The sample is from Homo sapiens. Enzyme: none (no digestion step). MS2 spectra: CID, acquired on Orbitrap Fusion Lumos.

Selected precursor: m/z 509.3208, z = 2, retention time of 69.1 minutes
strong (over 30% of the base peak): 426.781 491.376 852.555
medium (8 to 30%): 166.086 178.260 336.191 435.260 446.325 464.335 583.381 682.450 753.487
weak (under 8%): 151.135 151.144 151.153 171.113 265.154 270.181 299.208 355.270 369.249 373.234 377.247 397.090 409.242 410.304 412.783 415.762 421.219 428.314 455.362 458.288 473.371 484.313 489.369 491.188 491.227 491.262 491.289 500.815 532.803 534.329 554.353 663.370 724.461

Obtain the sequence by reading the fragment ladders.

Given a precursor m/z of 509.3208 and a charge of 2+, the neutral mass equals 1016.627 Da.

y ions read from the C-terminal end; the starting point is water plus a proton (19.018):
y1 166.086: +147.068 = F
y2 265.154: +99.068 = V
y3 336.191: +71.037 = A
y4 435.260: +99.069 = V
y5 534.329: +99.069 = V
y6 663.370: +129.041 = E
The gap from the last y ion to the whole peptide (MH+) is 354.26, which corresponds to residues left unassigned

b series, N-terminal residue first, counted from a proton (1.007):
b(n) 355.270: +354.263 = residues left unassigned
b(n) 484.313: +129.043 = E
b(n) 583.381: +99.068 = V
b(n) 682.450: +99.069 = V
b(n) 753.487: +71.037 = A
b(n) 852.555: +99.068 = V
MH+ - H2O - last b ion: 147.07 = F

What the steps support is [354.263 Da]EVVAVF; they leave the rest open.

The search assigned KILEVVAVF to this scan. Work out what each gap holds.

354.263 Da is KIL, whose residues add up to 354.263.
Its calculated mass is 1016.627 Da, and the precursor gives 1016.627.

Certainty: almost certain
Fragment matches: [(166.086, "y1 +F"), (265.154, "y2 +V"), (336.191, "y3 +A"), (435.260, "y4 +V"), (534.329, "y5 +V"), (663.370, "y6 +E"), (355.270, "b3 +KIL"), (484.313, "b4 +E"), (583.381, "b5 +V"), (682.450, "b6 +V"), (753.487, "b7 +A"), (377.247, "b7^2+"), (852.555, "b8 +V"), (426.781, "b8^2+"), (171.113, "int(VA)"), (270.181, "int(VVA)"), (369.249, "int(VVAV)")]